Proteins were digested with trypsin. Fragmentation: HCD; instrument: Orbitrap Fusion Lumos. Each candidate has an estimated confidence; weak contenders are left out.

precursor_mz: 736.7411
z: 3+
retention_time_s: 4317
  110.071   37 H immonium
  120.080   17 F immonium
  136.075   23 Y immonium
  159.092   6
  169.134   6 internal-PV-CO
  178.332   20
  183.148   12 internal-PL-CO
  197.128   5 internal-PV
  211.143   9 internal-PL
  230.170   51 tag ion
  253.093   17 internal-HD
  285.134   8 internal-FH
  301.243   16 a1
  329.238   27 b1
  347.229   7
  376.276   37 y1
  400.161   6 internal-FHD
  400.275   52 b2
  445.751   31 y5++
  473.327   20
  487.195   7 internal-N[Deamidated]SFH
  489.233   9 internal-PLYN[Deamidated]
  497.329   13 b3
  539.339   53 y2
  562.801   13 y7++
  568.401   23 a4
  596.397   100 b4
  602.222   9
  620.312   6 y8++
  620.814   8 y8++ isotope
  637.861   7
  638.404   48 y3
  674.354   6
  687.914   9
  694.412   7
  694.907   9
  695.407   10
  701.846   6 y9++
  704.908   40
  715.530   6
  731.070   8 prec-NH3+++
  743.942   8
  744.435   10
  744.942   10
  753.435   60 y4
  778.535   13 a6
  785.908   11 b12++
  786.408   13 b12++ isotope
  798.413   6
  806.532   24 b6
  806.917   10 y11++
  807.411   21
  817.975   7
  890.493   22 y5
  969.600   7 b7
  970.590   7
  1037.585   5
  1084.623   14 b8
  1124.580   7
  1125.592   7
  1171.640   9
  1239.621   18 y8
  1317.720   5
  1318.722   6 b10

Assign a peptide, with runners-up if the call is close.
  [TMT6plex]-VAPVPLYN[Deamidated]SFHDVYK[TMT6plex]: 99%

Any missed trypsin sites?
No missed sites.

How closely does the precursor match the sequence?
By calculation the m/z is 736.7417, which means an error of -0.8 ppm.

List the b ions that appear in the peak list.
b1, b2, b3, b4, b6, b7, b8, b10 and b12.

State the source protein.
Kynureninase (KYNU, Q16719), residues 435 to 449.